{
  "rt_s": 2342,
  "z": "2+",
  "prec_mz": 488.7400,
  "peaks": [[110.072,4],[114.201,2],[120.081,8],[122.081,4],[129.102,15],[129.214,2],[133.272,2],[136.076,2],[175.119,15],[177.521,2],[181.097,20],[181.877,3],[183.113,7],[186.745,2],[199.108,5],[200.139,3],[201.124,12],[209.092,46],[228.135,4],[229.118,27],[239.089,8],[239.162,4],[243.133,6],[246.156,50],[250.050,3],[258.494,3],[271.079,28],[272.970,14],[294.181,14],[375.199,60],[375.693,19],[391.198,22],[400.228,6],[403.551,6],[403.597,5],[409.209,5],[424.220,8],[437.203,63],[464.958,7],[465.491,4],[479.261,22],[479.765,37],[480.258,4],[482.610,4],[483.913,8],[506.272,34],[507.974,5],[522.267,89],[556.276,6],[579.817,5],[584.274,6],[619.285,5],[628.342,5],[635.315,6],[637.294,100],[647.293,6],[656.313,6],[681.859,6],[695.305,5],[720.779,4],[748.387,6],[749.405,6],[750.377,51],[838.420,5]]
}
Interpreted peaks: 175.119 y1 +R, 246.156 y2 +A, 375.199 y3 +E, 522.267 y4 +F, 637.294 y5 +D, 750.377 y6 +L, 375.693 y6^2+, 424.220 y7^2+ +P, 619.285 y5-H2O, 209.092 b2-H2O, 437.203 b4-H2O, 584.274 b5-H2O, 199.108 a2, 201.124 LD-CO internal, 229.118 LD internal, 120.081 immonium F
Suggested sequence: EPLDFEAR
Estimated confidence: firm
Chemical formula: C43H65N11O15 | Theoretical neutral mass: 975.4662 Da | Intensity explained: 59% | Bond coverage: 7 of 7 | Precursor neutral mass: 975.465 Da | Stretches of unproven order: none

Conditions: Sample species: Homo sapiens. Proteolytic enzyme: trypsin. Note that fragmentation was by HCD.